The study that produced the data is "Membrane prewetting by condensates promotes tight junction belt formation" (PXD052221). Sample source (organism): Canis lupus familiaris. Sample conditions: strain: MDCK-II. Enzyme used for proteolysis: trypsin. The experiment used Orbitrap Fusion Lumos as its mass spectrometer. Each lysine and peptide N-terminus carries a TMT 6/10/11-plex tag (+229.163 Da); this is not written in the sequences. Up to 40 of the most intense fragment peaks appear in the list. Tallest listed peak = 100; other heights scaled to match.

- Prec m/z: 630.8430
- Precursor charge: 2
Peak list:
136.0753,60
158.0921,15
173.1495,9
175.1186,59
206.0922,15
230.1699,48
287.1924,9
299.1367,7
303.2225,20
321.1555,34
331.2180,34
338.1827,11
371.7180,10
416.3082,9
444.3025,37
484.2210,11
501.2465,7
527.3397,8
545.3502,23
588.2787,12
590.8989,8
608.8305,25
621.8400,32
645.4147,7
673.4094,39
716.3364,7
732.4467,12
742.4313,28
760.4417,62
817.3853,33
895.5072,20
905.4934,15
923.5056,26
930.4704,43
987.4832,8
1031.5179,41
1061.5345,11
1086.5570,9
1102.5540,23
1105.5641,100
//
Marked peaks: Imm-Y = 136.0753, y1-NH3 = 158.0921, y1 = 175.1186, intact tag = 230.1699, a1 = 303.2225, y2-NH3 = 321.1555, b1 = 331.2180, y2 = 338.1827, a2 = 416.3082, b2 = 444.3025, y3-NH3 = 484.2210, y3 = 501.2465, b3-H2O = 527.3397, b3 = 545.3502, y4 = 588.2787, precursor-H2O++ = 621.8400, a4 = 645.4147, b4 = 673.4094, y5 = 716.3364, a5 = 732.4467, b5-H2O = 742.4313, b5 = 760.4417, y6 = 817.3853, a6 = 895.5072, b6-H2O = 905.4934, b6 = 923.5056, y7 = 930.4704
Shortlist: {"TITQSYYR": 0.99}
Mods: only the fixed ones; Mass error: +0.1 ppm; Matched intensity: 72%; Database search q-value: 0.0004